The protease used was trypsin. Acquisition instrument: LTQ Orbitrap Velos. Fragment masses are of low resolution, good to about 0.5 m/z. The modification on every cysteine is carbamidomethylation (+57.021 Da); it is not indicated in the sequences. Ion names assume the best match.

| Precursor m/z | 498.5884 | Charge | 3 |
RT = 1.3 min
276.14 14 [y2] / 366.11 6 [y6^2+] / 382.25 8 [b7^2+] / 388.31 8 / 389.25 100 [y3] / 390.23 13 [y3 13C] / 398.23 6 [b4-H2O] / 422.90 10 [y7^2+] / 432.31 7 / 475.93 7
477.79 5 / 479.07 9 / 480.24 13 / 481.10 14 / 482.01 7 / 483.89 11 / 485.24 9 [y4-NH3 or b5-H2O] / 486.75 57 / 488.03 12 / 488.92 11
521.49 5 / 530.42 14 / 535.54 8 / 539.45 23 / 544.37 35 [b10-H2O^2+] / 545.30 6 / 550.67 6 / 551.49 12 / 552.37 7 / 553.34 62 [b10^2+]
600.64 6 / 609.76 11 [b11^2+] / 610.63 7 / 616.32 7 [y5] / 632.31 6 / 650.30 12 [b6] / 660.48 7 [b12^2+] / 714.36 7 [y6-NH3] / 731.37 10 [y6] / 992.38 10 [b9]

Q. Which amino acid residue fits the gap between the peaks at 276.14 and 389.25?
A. The peaks are 113.11 apart, matching leucine or isoleucine (L/I) with residue mass 113.08.

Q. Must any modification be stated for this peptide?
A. No, nothing to report.

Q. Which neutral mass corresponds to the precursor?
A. The calculation (m/z − 1.00728) × 3 returns 1492.743 Da.

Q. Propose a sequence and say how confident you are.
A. ETGQSFLDNILTR
Confidence in the match: 0.99
Other possibilities: none

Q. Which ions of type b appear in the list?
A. b6, b7, b9, b10, b11 and b12.